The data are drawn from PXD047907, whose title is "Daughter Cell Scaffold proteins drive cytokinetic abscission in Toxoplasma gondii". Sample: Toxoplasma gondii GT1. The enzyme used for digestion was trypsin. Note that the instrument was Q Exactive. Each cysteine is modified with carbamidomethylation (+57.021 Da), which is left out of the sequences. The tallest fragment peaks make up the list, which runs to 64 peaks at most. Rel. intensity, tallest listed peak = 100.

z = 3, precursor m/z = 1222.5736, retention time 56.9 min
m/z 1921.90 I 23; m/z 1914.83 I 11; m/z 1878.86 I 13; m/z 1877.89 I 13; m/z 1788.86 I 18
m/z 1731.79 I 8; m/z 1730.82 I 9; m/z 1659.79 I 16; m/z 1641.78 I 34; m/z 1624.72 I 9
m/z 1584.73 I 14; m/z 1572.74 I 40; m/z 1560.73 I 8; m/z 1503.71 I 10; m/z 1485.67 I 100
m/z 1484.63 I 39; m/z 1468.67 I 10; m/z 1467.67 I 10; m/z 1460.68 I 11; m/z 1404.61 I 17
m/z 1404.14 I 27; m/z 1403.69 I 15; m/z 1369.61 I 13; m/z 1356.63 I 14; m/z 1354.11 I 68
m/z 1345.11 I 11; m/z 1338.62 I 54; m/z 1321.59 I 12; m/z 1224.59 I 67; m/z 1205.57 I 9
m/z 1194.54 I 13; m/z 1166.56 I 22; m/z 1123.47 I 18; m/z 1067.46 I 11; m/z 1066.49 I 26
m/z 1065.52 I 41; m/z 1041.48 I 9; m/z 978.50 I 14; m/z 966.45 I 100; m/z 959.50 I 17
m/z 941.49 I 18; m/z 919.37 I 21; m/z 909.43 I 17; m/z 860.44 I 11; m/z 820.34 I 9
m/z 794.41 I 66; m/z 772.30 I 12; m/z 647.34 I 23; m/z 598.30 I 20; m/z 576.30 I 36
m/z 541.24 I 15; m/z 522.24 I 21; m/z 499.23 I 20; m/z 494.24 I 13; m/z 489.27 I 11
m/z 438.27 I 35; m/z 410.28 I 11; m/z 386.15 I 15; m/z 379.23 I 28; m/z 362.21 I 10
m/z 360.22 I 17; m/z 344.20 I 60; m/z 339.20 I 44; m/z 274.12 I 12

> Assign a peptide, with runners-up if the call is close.
FTLCPQLVPGRDDCAFFGVFDGTVGDFASENVK
Confidence in the match: very strong, 99%

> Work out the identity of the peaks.
966.45  y9
1485.67  y14
1354.11  y25(2+)
794.41  y7
344.20  b3-18
1338.62  y13
339.20  internal PQL
1065.52  y10
1572.74  y29(2+)
576.30  y5
438.27  internal PQLV
1641.78  y16
647.34  y6
1166.56  y11
522.24  b4
499.23  internal LCPQ
941.49  b8-18
1788.86  y17
909.43  y8
959.50  b8
360.22  y3
386.15  internal CPQ
541.24  internal PGRDD
494.24  a4
274.12  internal LC
1321.59  y13-17
1345.11  y25-18(2+)
860.44  b7
489.27  y4
362.21  b3
1468.67  y14-17
1467.67  y14-18
1041.48  b18(2+)
1205.57  y12-18

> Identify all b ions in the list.
b3, b4, b7, b8 and b18.

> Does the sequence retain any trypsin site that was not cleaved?
Yes, 1; the enzyme did not cut after R11.